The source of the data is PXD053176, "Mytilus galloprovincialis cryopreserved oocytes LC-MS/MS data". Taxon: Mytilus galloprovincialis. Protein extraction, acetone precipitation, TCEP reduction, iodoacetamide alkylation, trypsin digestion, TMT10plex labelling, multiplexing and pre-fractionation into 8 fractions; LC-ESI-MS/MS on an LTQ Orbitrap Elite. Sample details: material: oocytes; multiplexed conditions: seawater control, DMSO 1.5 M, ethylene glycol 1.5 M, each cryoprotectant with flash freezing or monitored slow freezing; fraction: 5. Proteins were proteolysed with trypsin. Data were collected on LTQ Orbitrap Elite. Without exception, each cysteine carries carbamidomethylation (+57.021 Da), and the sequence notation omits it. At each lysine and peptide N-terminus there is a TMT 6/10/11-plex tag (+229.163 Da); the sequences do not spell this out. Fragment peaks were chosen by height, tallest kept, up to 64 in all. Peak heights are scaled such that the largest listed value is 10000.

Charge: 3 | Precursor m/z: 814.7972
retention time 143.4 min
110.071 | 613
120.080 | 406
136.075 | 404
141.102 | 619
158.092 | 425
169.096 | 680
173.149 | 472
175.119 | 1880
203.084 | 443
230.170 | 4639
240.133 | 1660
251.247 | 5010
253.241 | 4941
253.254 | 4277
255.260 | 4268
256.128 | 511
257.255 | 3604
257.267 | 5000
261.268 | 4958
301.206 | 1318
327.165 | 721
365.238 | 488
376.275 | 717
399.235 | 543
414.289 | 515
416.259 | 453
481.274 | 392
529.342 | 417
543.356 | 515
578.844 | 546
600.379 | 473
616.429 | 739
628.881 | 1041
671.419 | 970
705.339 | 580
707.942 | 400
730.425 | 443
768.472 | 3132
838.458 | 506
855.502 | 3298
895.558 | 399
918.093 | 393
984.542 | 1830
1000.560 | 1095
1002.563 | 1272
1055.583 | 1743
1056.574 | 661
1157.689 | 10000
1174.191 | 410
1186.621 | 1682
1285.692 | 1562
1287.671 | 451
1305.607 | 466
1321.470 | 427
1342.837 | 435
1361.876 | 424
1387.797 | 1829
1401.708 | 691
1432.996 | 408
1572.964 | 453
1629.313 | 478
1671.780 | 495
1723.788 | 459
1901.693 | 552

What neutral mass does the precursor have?
Subtract 1.00728 from the m/z and multiply the result by 3: 2441.370 Da.

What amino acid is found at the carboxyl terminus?
Arginine (R).

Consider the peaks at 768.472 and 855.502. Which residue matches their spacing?
The separation is 87.030, consistent with serine (S) at residue mass 87.032.

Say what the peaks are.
[(1157.689, "b7"), (230.170, "intact tag"), (855.502, "y8"), (768.472, "y7"), (175.119, "y1"), (984.542, "y9"), (1387.797, "b9"), (1055.583, "y10"), (1186.621, "y11"), (240.133, "PAA internal"), (1285.692, "y12"), (301.206, "b1"), (628.881, "b8++"), (671.419, "y6"), (327.165, "SPAA internal"), (399.235, "y3-NH3"), (414.289, "b2"), (256.128, "SPA internal"), (600.379, "y5"), (416.259, "y3"), (158.092, "y1-NH3"), (529.342, "y4"), (481.274, "PAAIQ internal")]

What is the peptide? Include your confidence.
ALKEAADVMAESPAAIQLR
How sure: very high, 99%
Runners-up: none close